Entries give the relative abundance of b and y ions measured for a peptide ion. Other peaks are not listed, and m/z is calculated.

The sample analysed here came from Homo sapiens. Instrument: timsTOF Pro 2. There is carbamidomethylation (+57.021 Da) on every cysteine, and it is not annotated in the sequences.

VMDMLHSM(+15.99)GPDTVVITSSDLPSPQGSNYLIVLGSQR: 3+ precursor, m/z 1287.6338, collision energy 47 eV
447.231;400 <y4>
560.315;266 <y5>
659.383;628 <y6>
766.415;352 <y14^2>
772.468;323 <y7>
821.885;723 <b15^2>
858.457;904 <y16^2>
872.409;685 <b16^2>
885.552;504 <y8>
914.999;999 <y17^2>
972.513;599 <y18^2>
1048.615;590 <y9>
1073.497;818 <b20^2>
1278.095;409 <b24^2>
1529.680;371 <b14>

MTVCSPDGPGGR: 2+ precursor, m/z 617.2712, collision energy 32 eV
443.236;533 <y5>
492.194;428 <b4>
655.316;743 <y7>
742.348;593 <y8>
791.306;458 <b7>
848.328;601 <b8>
902.378;999 <y9>
1102.495;608 <y11>

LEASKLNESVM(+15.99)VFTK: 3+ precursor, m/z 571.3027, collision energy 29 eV
248.160;168 <y2>
395.229;95 <y3>
494.297;64 <y4>
535.763;92 <y9^2>
609.805;122 <b11^2>
659.340;189 <b12^2>
732.874;999 <b13^2>
783.398;121 <b14^2>
827.433;67 <y7>
1070.519;103 <y9>
1218.604;71 <b11>

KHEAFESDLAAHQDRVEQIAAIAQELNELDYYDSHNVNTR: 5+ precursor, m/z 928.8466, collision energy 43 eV
370.694;543 <y6^2>
390.210;269 <y3>
414.210;918 <y7^2>
466.241;269 <b4>
472.709;543 <b8^2>
489.278;793 <y4>
553.255;56 <y9^2>
564.770;986 <b10^2>
603.321;580 <y5>
634.786;425 <y10^2>
740.380;300 <y6>
742.352;456 <b6>
748.842;412 <y12^2>
813.363;462 <y13^2>
827.412;231 <y7>
870.385;580 <y14^2>
926.927;930 <y15^2>
942.439;331 <y8>
944.411;350 <b8>
991.448;481 <y16^2>
1046.496;968 <b18^2>
1055.477;999 <y17^2>
1057.495;306 <b9>
1090.996;393 <y18^2>
1103.038;812 <b19^2>
1105.502;481 <y9>
1138.556;618 <b20^2>
1147.538;144 <y19^2>
1174.075;331 <b21^2>
1183.056;400 <y20^2>
1199.569;275 <b11>
1218.575;119 <y21^2>
1230.617;475 <b22^2>
1266.135;493 <b23^2>
1268.565;194 <y10>
1383.592;331 <y11>

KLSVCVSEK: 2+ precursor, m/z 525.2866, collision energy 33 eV
242.186;731 <b2>
276.155;666 <y2>
428.287;542 <b4>
462.256;300 <y4>
622.286;999 <y5>
687.386;333 <b6>
721.355;189 <y6>
808.387;646 <y7>
903.460;509 <b8>
921.471;424 <y8>

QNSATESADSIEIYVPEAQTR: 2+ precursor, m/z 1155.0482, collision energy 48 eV
701.358;431 <y6>
800.426;651 <y7>
963.489;614 <y8>
1104.480;999 <b11>
1591.796;330 <y14>

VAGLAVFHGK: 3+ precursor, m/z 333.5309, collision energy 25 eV
329.687;30 <y6^2>
341.193;576 <y3>
398.229;372 <b8^2>
488.262;999 <y4>
587.330;295 <y5>
658.367;539 <y6>
771.451;220 <y7>
828.473;488 <y8>
899.510;30 <y9>

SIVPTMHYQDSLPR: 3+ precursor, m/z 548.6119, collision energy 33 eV
201.123;384 <b2>
272.172;556 <y2>
385.256;332 <y3>
472.288;980 <y4>
508.251;679 <y8^2>
573.772;399 <y9^2>
587.315;649 <y5>
624.296;641 <y10^2>
672.822;999 <y11^2>
715.373;343 <y6>
722.356;339 <y12^2>
878.437;540 <y7>
1015.496;436 <y8>
1146.536;127 <y9>
1247.584;291 <y10>
1344.636;261 <y11>